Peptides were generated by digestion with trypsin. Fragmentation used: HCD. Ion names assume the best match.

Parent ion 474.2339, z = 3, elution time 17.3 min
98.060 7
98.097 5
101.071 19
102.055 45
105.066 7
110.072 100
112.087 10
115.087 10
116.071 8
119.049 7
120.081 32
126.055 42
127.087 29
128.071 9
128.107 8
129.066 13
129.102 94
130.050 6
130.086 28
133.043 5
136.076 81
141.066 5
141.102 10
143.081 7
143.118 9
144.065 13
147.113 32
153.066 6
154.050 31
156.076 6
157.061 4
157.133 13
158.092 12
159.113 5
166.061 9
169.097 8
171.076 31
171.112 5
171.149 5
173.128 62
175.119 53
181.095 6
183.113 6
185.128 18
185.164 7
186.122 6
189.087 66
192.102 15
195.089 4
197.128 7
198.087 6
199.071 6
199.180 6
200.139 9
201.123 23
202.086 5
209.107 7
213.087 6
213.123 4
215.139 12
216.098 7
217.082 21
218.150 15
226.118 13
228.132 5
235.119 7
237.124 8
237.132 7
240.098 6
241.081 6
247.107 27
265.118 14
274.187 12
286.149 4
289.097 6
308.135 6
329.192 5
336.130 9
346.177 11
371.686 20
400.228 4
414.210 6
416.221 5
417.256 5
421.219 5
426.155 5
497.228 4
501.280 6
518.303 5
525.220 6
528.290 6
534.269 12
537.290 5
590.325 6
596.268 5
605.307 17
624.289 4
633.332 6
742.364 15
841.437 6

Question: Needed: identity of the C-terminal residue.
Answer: The residue is lysine (K).

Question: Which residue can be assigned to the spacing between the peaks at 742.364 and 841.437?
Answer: Subtraction gives 99.073, which matches the residue mass of valine (V) (99.068).

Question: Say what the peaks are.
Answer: y1 (147.11) | y2 (218.15) | y3++ (159.11) | y5 (534.27) | y6 (605.31) | y7 (742.36) | y7++ (371.69) | y8 (841.44) | y8++ (421.22) | b2 (217.08) | y1-H2O (129.10) | y1-NH3 (130.09) | y2-H2O (200.14) | y2-NH3 (201.12) | b2-H2O (199.07) | a2 (189.09) | internal AGC(+57.02) (289.10) | internal HAGC(+57.02) (426.16) | imm(E) (102.06) | imm(H) (110.07) | imm(C(cam)) (133.04) | imm(Y) (136.08)

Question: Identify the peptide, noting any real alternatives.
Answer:
1) SEYTVVHAGC(+57.02)VAK: confident

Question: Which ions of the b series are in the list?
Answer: b2.

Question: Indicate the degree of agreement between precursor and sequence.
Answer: Since the calculated m/z is 474.2345, the error works out to -1.3 ppm.

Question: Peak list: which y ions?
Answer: y1, y2, y3, y5, y6, y7 and y8.